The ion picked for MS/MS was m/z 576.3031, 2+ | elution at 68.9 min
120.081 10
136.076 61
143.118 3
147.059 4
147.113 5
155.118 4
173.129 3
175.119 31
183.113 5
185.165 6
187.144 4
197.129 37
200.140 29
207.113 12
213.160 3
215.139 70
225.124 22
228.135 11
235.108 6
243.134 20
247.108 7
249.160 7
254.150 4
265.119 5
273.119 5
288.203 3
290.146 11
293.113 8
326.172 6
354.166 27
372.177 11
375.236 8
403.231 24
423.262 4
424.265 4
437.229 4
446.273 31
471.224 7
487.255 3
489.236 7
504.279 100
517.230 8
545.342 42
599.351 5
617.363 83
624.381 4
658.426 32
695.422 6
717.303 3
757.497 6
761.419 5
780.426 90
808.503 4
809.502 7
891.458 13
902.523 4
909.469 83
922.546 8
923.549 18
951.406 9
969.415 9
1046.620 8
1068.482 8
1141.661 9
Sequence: ELEYLTLDR
Certainty: high
PTMs: none; Elemental formula: C51H82N12O18; Precursor mass error: +4.0 ppm; Share of listed intensity explained: 62%; Backbone bonds with an ion: 7 of 8; Observed mass: 1150.592 Da; Order not fixed by the main ion series: E1-L2
Annotated peaks: 175.119 (y1 +R); 290.146 (y2 +D); 403.231 (y3 +L); 504.279 (y4 +T); 617.363 (y5 +L); 780.426 (y6 +Y); 909.469 (y7 +E); 243.134 (b2 +EL); 372.177 (b3 +E); 273.119 (y2-NH3); 487.255 (y4-NH3); 599.351 (y5-H2O); 891.458 (y7-H2O); 225.124 (b2-H2O); 354.166 (b3-H2O); 517.230 (b4-H2O); 215.139 (a2); 265.119 (EY-CO internal); 293.113 (EY internal); 136.076 (Imm-Y)

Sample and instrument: The sample is from Moorella thermoacetica ATCC 39073. Sample conditions: strain: ATCC 39073. The protein sample was treated with trypsin for digestion. For these measurements the instrument was Orbitrap Fusion Lumos and fragmentation was done by HCD.